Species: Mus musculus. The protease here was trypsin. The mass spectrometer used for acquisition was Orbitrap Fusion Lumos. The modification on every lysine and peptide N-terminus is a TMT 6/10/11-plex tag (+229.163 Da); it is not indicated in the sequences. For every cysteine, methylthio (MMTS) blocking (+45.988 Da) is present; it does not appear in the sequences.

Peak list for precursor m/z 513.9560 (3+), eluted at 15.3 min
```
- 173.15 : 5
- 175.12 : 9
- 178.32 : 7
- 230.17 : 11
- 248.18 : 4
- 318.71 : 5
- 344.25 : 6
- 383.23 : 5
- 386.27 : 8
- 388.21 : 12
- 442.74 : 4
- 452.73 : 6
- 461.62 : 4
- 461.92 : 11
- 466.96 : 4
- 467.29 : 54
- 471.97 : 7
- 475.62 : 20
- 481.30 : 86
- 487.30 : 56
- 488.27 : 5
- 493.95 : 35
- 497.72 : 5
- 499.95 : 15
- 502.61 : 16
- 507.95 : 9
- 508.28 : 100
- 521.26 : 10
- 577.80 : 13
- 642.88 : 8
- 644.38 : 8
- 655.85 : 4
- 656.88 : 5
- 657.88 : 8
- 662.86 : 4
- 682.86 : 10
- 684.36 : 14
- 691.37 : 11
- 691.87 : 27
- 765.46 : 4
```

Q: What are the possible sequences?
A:
#1 RIHEY(ph)KR (secure, 99%)

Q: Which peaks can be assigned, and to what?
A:
* 175.12 = y1
* 388.21 = y3++
* 452.73 = y4++
* 521.26 = y5++
* 577.80 = y6++
* 386.27 = b1
* 318.71 = b3++
* 765.46 = b4
* 383.23 = b4++
* 481.30 = parent-H3PO4+++
* 507.95 = parent-H2O+++
* 508.28 = parent-NH3+++
* 230.17 = tag ion

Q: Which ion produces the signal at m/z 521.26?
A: m/z 521.26 represents y5++, namely the last 5 residues (HEYKR), charge 2+.

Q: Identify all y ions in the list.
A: y1, y3, y4, y5 and y6.

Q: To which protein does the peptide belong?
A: Glycogen phosphorylase, muscle form (Pygm, Q9WUB3), residues 570 to 576 (other genes whose proteins hold it: 3).